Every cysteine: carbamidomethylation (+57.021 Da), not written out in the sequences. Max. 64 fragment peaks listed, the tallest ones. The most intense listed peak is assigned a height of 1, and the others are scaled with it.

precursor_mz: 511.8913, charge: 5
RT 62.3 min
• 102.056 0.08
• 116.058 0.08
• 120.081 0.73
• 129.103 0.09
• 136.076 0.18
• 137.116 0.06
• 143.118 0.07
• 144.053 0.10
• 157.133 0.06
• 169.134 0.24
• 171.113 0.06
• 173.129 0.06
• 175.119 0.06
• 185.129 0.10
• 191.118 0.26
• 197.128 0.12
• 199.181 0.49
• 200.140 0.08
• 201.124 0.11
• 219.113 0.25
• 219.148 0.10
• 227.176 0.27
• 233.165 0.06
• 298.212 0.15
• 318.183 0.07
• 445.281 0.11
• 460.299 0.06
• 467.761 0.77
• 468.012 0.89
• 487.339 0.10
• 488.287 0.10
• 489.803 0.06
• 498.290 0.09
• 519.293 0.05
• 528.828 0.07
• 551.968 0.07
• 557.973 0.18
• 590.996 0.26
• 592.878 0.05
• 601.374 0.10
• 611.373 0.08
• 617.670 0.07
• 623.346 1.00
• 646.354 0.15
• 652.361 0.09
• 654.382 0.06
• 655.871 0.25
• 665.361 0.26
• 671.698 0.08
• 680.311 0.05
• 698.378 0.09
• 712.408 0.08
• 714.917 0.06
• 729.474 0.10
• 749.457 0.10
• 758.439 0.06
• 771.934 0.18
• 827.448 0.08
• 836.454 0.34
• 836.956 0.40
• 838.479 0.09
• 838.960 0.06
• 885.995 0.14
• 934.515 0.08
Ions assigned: 487.339 (y4), 771.934 (y13++), 836.454 (y14++), 557.973 (y14+++), 885.995 (y15++), 590.996 (y15+++), 934.515 (y16++), 623.346 (y16+++), 652.361 (y17+++), 227.176 (b2), 298.212 (b3), 445.281 (b4), 601.374 (b6), 200.140 (y3-NH3++), 827.448 (y14-H2O++), 199.181 (a2), 157.133 (internal IA-CO), 169.134 (internal PV-CO), 185.129 (internal IA), 191.118 (internal AF-CO), 197.128 (internal PV), 219.113 (internal AF), 102.056 (imm. E), 120.081 (imm. F), 836.956 (y14++ M+1)
Best candidate: IIAFVGSPVEDN[+0.9840]EKDLVKLAKRL 90%
Mods: deamidation on N12
Molecular formula: C116H195N29O35
Matched intensity: 54%
Protein match: 26S proteasome non-ATPase regulatory subunit 4 (PSMD4, P55036)
Protein's organism: Homo sapiens
Neutral mass: 2554.420 Da
Order not fixed by the main ion series: V5-G6, D11-L19, A20-L23

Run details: The specimen is from Homo sapiens. Sample details: strain: Jurkat; extract: K-GG peptide immunoprecipitation; method: SILAC triple labelling (light/medium/heavy), basic reversed-phase fractionation; fraction: basic reversed-phase fraction 5. For these spectra the fragmentation method was HCD.